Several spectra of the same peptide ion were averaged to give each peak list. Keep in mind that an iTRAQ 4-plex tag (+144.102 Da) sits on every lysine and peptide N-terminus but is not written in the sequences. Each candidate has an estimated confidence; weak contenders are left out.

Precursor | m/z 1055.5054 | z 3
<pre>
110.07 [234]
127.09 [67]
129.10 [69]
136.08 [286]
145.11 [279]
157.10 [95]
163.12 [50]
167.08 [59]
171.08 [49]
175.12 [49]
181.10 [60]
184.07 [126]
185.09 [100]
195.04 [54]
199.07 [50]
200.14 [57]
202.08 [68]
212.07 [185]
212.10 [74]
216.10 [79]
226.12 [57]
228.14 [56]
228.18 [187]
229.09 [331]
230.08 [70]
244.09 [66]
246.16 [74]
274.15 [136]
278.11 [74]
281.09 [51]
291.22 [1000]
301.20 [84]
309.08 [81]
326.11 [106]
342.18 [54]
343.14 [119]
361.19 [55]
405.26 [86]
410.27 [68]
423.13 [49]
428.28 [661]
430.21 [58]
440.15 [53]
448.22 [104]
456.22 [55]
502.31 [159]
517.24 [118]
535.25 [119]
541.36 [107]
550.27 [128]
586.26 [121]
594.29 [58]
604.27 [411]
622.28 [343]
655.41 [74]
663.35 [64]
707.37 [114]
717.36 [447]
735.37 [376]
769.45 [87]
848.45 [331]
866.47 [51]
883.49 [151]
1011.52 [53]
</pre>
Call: ESSSSLLYNNNNNNNMNNINNNIHK
ID confidence: almost certain
Close rivals: nothing close
Mods: only the fixed ones
Formula: C123[13C]6H206N42[15N]2O47S
Explained intensity: 72%
Stretches of unproven order: N9-I19
Peak annotations: 110.07 imm(H), 136.08 imm(Y), 145.11 tag ion, 200.14 int. NI-CO, 228.14 int. NI, 229.09 int. NN, 246.16 a1, 274.15 b1, 278.11 int. YN, 291.22 y1, 342.18 int. NNI, 343.14 int. NNN, 361.19 b2, 410.27 y2-H2O, 428.28 y2, 430.21 b3-H2O, 448.22 b3, 456.22 int. NNIN, 517.24 b4-H2O, 535.25 b4, 541.36 y3, 594.29 a5, 604.27 b5-H2O, 622.28 b5, 655.41 y4, 707.37 a6, 717.36 b6-H2O, 735.37 b6, 769.45 y5, 848.45 b7, 866.47 y6-NH3, 883.49 y6, 1011.52 b8

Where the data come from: organism=Plasmodium falciparum. Method used for fragmentation: HCD.